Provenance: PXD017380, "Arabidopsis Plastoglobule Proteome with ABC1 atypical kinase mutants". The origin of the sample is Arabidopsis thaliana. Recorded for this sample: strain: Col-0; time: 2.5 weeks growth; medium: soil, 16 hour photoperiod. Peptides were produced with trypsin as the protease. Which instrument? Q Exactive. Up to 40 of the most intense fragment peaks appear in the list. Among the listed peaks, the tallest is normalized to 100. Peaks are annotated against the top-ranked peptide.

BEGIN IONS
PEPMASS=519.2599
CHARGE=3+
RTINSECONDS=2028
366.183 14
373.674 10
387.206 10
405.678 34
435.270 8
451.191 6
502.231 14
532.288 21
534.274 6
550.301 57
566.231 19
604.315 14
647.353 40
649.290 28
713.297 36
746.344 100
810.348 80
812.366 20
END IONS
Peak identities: {"451.191": "y3 +M[Oxidation]ER", "566.231": "y4 +D", "713.297": "y5 +F", "810.348": "y6 +P", "405.678": "y6²⁺", "435.270": "b4", "550.301": "b5 +D", "647.353": "b6 +P", "502.231": "y4-CH4SO", "746.344": "y6-CH4SO", "532.288": "b5-H2O"}
Call: AIHLDPVPFDM[Oxidation]ER
Conf.: near certain, 99%
Alternatives: none
Chemical formula: C69H106N18O21S
Explained intensity: 80%
Bonds covered: 7 of 12
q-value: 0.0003